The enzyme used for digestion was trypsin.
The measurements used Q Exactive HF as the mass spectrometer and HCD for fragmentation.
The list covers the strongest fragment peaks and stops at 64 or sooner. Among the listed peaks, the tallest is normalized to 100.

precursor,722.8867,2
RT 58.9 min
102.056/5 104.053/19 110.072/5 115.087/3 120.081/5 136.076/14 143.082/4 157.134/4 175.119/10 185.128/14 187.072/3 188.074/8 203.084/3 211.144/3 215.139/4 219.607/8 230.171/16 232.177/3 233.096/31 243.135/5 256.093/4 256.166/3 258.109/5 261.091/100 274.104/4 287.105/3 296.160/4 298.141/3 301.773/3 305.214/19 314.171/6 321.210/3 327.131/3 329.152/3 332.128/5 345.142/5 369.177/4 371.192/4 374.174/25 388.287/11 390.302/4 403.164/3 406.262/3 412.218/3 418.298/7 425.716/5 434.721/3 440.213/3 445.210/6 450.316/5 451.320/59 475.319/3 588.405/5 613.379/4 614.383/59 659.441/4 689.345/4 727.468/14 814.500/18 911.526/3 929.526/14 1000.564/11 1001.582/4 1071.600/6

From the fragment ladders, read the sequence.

A neutral mass of 1443.759 Da follows from the precursor at m/z 722.8867 with charge 2+.

The y-ion series, read from the C-terminus, with a start of 19.018 (water plus a proton):
y1 451.320: +432.302 = K(+304.21)
y2 614.383: +163.063 = Y
y3 727.468: +113.085 = L/I
y4 814.500: +87.032 = S
y5 929.526: +115.026 = D
y6 1000.564: +71.038 = A
y7 1071.600: +71.036 = A
What remains between the final y ion and the whole peptide (MH+)? 373.17 = a gap that this step does not resolve

b fragments, read from the N-terminus, starting with one proton (1.007):
b2 261.091: +260.084 = a gap, perhaps E + M
b3 374.174: +113.083 = L/I
b4 445.210: +71.036 = A

That gives [260.084 Da]LAADSLYK[+304.2071]; these steps do not settle the rest. I and L are not distinguished.

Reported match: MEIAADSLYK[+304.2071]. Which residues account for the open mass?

260.084 = ME (calculated 260.083)
Calculated mass 1443.760 Da; observed 1443.759 Da.

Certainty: high, 99%
Peak annotations: 102.06 immonium E; 104.05 immonium M; 115.09 AA-CO internal; 136.08 immonium Y; 143.08 AA internal; 157.13 IA-CO internal; 185.13 IA internal; 187.07 AD internal; 215.14 EI-CO internal; 233.10 a_2; 243.14 EI internal; 256.09 ADS-H2O internal; 256.17 IAA internal; 258.11 AAD internal; 261.09 b_2; 274.10 ADS internal; 296.16 EIA-H2O internal; 305.21 tag ion; 314.17 EIA internal; 345.14 AADS internal; 371.19 IAAD internal; 374.17 b_3; 445.21 b_4; 451.32 y_1; 614.38 y_2; 727.47 y_3; 814.50 y_4; 929.53 y_5; 1000.56 y_6; 1071.60 y_7